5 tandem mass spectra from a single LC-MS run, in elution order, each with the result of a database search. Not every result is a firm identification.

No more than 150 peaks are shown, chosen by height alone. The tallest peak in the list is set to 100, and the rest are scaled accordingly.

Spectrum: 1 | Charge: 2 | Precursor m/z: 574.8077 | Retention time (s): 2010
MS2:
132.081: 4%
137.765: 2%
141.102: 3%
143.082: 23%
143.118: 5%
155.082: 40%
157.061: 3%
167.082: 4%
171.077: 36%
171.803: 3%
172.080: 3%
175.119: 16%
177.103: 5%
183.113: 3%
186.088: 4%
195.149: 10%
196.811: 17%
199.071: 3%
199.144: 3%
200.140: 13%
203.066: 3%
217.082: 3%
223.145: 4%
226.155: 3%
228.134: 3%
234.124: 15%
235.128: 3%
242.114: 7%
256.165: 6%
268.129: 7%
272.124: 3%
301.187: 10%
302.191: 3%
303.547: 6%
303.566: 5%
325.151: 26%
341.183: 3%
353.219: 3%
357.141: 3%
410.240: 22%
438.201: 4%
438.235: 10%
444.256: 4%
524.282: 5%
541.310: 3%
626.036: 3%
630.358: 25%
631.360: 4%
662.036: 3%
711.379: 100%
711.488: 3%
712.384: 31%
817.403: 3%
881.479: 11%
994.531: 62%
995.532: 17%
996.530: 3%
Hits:
* GPP[+15.9949]GIP[+15.9949]GPP[+15.9949]GVR | 75%
Ions assigned: internal P[+15.9949]G-CO (143.08), b2 (155.08), internal P[+15.9949]G (171.08), internal P[+15.9949]G M+1 (172.08), y1 (175.12), b3 (268.13), b4 (325.15), internal GIP[+15.9949]G (341.18), a5 (410.24), internal P[+15.9949]GPP[+15.9949]G (438.20), b5 (438.24), y4 (444.26), y5-NH3 (524.28), y5 (541.31), y7 (711.38), y7 M+1 (712.38), y9 (881.48), y10 (994.53), y10 M+1 (995.53), y10 M+2 (996.53)

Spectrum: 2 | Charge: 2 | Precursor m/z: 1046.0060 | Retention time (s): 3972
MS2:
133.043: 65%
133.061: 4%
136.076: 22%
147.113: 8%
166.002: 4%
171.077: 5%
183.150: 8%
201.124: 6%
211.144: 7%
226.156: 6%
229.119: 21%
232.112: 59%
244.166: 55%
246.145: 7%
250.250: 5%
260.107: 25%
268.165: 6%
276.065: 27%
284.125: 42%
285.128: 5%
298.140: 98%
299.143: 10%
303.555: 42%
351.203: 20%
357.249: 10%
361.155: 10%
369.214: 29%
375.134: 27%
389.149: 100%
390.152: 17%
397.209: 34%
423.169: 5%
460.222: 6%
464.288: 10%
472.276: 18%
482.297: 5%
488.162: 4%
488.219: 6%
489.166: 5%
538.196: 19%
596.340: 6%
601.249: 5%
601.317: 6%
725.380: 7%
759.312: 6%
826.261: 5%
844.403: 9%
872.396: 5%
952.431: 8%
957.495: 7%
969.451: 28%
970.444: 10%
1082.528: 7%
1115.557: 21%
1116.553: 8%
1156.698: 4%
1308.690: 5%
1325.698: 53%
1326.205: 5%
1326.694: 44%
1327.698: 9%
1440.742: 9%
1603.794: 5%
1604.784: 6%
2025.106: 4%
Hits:
* IN[+0.9840]C[+57.0215]VYDPLGTINEEDLPK | 98%
PTMs: deamidation on N2 and carbamidomethylation on C3 | Formula: C91H143N21O33S | Backbone bonds with an ion: 13 of 17
Ions assigned: Imm-C(cam) (133.04), Imm-Y (136.08), y1 (147.11), a2 (201.12), y2-H2O (226.16), b2 (229.12), y2 (244.17), internal PLG (268.17), y3 (357.25), a3 (361.16), internal PLGT (369.21), internal N[+0.9840]C[+57.0215]V (375.13), b3 (389.15), b3 M+1 (390.15), internal C[+57.0215]VY (423.17), a4 (460.22), y4 (472.28), internal PLGTI (482.30), internal NEED (488.16), b4 (488.22), internal N[+0.9840]C[+57.0215]VY (538.20), internal PLGTIN (596.34), y5 (601.32), y7 (844.40), y8 (957.50), y10 (1115.56), y10 M+1 (1116.55), y12-NH3 (1308.69), y12 (1325.70), y12 M+1 (1326.69), y12 M+2 (1327.70), y13 (1440.74), y14 (1603.79), y14 M+1 (1604.78)

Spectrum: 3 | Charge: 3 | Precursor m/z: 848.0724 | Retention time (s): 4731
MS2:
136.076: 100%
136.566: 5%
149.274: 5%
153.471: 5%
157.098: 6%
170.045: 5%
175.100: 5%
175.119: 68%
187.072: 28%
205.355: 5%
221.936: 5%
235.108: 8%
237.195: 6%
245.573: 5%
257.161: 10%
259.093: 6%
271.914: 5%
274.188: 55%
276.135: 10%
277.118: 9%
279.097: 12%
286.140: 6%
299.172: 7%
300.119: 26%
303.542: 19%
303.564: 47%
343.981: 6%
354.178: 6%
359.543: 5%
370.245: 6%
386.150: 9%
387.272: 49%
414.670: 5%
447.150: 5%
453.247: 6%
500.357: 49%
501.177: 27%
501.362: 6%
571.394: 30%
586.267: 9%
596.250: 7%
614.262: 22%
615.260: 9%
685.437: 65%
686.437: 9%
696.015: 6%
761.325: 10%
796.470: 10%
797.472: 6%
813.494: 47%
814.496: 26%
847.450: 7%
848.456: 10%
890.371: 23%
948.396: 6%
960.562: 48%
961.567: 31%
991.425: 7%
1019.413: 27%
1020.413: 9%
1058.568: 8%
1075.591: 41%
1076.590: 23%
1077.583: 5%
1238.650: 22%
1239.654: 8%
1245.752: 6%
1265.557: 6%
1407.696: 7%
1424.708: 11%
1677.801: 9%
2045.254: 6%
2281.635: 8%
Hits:
* KN[-17.0265]C[+57.0215]DLFEEVGEYDFQNALIVR | 65%
Ions assigned: Imm-Y (136.08), internal VG (157.10), y1 (175.12), internal GE (187.07), y2-NH3 (257.16), internal EE (259.09), y2 (274.19), internal FQ (276.14), internal FE (277.12), internal YD (279.10), internal EVG (286.14), internal NAL (299.17), y3-NH3 (370.25), b3 (386.15), y3 (387.27), y4 (500.36), b4 (501.18), y4 M+1 (501.36), y5 (571.39), a5 (586.27), b5-H2O (596.25), b5 (614.26), b5 M+1 (615.26), y6 (685.44), y6 M+1 (686.44), b6 (761.33), y7-NH3 (796.47), y7-NH3 M+1 (797.47), y7 (813.49), y7 M+1 (814.50), b7 (890.37), y8 (960.56), y8 M+1 (961.57), a8 (991.43), b8 (1019.41), b8 M+1 (1020.41), y9-NH3 (1058.57), y9 (1075.59), y9 M+1 (1076.59), y10 (1238.65), y10 M+1 (1239.65), y12-NH3 (1407.70), y12 (1424.71)

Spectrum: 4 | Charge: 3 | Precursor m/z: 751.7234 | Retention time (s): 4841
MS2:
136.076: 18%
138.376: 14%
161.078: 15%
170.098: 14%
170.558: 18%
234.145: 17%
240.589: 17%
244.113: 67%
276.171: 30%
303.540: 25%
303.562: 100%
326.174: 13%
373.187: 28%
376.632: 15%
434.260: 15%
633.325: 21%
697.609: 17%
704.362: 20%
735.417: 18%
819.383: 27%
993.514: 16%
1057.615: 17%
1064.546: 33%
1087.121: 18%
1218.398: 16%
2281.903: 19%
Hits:
* [+57.0215]-VFSLEADLSGIAEETSLTVSK | 40%
Ions assigned: y2 (234.15), a2 (276.17), b3-H2O (373.19), y4 (434.26), b5 (633.33), b6 (704.36), y7 (735.42), b7 (819.38), y9 (993.51), y10 (1064.55)

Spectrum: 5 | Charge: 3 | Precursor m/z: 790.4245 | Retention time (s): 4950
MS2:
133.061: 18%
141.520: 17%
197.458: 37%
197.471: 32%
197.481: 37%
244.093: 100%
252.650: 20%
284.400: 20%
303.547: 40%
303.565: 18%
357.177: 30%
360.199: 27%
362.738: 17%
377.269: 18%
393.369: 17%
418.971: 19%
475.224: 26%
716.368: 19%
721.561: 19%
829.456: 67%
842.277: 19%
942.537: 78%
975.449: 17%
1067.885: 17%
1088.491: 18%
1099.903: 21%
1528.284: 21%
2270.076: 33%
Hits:
* N[+0.9840]QILNLTTDNANILLQIDNAR via the M+1 peak | 85%
PTMs: deamidation on N1 | Formula: C100H170N30O36 | Backbone bonds with an ion: 7 of 20
Ions assigned: b2 (244.09), b3 (357.18), y3 (360.20), y4 (475.22), y6 (716.37), y7 (829.46), y8 (942.54)

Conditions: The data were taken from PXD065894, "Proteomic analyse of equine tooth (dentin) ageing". The sample originates from Equus caballus. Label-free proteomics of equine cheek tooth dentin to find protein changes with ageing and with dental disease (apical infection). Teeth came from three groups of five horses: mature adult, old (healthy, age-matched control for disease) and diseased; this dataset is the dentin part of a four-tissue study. Sample details: material: dentin. Proteins were subjected to digestion with trypsin. These spectra were measured on Q Exactive HF.